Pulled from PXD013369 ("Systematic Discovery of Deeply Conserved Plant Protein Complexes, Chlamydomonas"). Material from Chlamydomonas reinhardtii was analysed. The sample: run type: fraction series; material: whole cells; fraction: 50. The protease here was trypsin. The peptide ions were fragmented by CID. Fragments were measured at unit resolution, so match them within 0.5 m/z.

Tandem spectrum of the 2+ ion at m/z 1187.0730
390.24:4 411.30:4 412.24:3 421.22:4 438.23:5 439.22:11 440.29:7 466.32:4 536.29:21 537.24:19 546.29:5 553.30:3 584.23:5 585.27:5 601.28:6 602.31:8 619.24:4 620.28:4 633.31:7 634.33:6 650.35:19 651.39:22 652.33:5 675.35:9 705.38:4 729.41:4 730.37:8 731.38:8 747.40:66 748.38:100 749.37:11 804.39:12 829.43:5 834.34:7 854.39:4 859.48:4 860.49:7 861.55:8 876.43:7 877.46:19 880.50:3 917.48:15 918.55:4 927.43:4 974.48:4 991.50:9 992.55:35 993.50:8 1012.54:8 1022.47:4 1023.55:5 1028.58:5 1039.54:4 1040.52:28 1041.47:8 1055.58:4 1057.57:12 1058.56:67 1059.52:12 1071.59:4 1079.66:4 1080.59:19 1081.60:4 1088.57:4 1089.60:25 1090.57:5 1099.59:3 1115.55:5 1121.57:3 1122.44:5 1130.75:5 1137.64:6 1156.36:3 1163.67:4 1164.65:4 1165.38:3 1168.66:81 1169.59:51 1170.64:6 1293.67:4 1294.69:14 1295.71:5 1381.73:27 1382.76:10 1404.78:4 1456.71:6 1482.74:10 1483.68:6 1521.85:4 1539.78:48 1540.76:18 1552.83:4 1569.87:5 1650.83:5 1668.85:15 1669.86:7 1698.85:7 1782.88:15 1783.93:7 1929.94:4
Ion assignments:
546.29: y4
675.35: y5
705.38: b6
804.39: y6
834.34: b7
917.48: y7
918.55: y7 isotope
974.48: b9-H2O
992.55: b9
993.50: b9 isotope
1057.57: y18-H2O 2+
1079.66: b10
1080.59: y8
1081.60: y8 isotope
1130.75: y19 2+
1163.67: y9-H2O
1293.67: b12
1294.69: y10
1295.71: y10 isotope
1381.73: y11
1382.76: y11 isotope
1456.71: b13
1482.74: y12
1483.68: y12 isotope
1521.85: y13-H2O
1539.78: y13
1540.76: y13 isotope
1552.83: b14-NH3
1569.87: b14
1650.83: y14-H2O
1668.85: y14
1669.86: y14 isotope
1698.85: b15
1782.88: y15
1783.93: y15 isotope
1929.94: y16
Plausible peptides:
* LKDSFNEGTSITYLEELEER, probability 99%
PTMs: none | Molecular formula: C103H161N25O39 | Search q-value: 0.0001 | Protein match: 2-oxoglutarate dehydrogenase, mitochondrial (CHLRE_12g537200v5, A0A2K3D581) | Protein's organism: Chlamydomonas reinhardtii | Measured neutral mass: 2372.131 Da | Order not fixed by the main ion series: K2-S4, I11-T12, L17-R20